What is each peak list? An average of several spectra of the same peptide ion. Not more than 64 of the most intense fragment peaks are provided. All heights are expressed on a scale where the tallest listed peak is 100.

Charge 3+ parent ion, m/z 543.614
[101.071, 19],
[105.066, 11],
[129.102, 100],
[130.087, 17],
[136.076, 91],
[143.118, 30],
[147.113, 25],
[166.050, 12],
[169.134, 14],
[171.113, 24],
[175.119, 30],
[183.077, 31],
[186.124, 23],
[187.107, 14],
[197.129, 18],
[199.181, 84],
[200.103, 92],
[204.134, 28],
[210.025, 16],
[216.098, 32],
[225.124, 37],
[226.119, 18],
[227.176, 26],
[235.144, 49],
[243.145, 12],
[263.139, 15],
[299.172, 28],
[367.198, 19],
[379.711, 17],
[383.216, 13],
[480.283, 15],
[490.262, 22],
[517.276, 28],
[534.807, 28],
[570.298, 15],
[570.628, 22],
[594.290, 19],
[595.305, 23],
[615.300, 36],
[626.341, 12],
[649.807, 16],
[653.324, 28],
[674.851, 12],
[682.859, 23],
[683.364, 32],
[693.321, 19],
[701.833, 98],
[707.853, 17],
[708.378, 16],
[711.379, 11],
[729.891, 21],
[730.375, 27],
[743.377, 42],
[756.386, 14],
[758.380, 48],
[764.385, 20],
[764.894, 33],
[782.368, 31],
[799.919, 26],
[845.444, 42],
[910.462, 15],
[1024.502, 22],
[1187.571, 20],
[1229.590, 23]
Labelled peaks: y1 +R (175.119), y4 +SVE (490.262), y5 +Y (653.324), y6 +E (782.368), y7 +K (910.462), y8 +N (1024.502), y9 +Y (1187.571), y9^2 (594.290), y11^2 +SQ (701.833), y12^2 +L (758.380), b2 +IL (227.176), y10-17^2 (649.807), y11-17^2 (693.321), a2 (199.181), imm Q (101.071), imm Y (136.076)
Top candidate: ILSQYNKEYSVER (prob. 99%)
Mods: none
Formula: C72H113N19O24
Calculated mass: 1627.8206 Da
Bonds covered: 9 of 12
Order taken from the database: S3-Q4, S10-E12

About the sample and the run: The sample derives from Escherichia coli. Fragmentation by HCD.